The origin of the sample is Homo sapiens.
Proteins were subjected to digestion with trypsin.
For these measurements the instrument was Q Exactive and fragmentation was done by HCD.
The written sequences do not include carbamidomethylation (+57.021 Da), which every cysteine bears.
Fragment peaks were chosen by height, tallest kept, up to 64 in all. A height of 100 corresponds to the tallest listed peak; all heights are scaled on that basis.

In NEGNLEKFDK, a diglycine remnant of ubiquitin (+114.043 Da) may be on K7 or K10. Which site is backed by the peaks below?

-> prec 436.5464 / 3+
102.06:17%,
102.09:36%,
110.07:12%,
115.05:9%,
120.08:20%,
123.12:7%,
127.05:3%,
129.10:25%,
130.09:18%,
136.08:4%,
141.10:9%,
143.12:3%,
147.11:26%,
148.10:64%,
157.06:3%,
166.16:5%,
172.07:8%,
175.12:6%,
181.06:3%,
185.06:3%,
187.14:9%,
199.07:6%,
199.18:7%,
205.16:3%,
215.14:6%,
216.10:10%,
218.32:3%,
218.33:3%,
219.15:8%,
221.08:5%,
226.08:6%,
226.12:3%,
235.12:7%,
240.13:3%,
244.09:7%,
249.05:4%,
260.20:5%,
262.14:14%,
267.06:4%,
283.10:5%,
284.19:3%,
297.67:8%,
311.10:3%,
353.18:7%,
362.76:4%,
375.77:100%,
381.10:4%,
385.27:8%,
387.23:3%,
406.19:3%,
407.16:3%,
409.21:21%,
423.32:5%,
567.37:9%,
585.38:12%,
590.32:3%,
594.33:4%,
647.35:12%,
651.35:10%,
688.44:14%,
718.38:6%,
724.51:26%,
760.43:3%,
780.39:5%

Putting the modification on K7 matches y1 at 147.11, y2 at 262.14 and y3 at 409.21; putting it on K10 does not. Result: site K7, NEGNLEK[GG]FDK.

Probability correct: 99%
Ions assigned:
- immonium E, 102.06
- immonium F, 120.08
- y1-H2O, 129.10
- y1-NH3, 130.09
- y1, 147.11
- a2, 216.10
- b2-H2O, 226.08
- b2, 244.09
- y2, 262.14
- b3-H2O, 283.10
- y3, 409.21
- y4, 651.35
- y5, 780.39